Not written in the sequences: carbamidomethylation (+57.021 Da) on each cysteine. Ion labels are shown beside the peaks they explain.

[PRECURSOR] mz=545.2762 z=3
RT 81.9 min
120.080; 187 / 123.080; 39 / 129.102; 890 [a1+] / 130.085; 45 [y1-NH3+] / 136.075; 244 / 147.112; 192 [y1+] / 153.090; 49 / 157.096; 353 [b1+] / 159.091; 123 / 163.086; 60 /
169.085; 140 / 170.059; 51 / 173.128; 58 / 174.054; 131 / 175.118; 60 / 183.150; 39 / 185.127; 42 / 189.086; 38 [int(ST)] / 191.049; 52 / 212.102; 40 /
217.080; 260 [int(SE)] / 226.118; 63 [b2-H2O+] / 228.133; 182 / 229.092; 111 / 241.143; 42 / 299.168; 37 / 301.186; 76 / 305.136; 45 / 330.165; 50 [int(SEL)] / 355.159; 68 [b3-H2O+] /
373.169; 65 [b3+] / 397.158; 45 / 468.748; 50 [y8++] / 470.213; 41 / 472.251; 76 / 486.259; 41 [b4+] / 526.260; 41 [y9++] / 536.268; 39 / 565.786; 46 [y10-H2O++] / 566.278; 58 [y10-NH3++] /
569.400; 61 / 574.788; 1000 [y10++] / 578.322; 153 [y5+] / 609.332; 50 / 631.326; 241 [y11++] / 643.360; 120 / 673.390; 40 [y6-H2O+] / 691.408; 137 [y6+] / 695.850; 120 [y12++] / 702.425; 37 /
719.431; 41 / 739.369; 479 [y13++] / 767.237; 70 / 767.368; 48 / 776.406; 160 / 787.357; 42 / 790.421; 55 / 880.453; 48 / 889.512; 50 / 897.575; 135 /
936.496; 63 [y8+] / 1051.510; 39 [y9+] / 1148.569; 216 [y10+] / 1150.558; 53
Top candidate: (carb)-ISELPDNMLSTSRK
Certainty: 90%
Lower-ranked matches: n/a
PTMs: carbamylation on the N-terminus; Error: -4.5 ppm; Backbone bonds with an ion: 9 of 13; From protein: MAX gene-associated protein (MGA, Q8IWI9); Taxon: Homo sapiens; Measured neutral mass: 1632.807 Da; Residues whose order the peaks leave open: N7-M8, S10-R13

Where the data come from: Sampled organism(s): Homo sapiens. Sample details: strain: U2OS; treatment: hydroxyurea; time: 2 h; extract: His10-SUMO-2 conjugate purification (denaturing). Proteolysis was carried out with trypsin. Spectra were acquired by HCD fragmentation.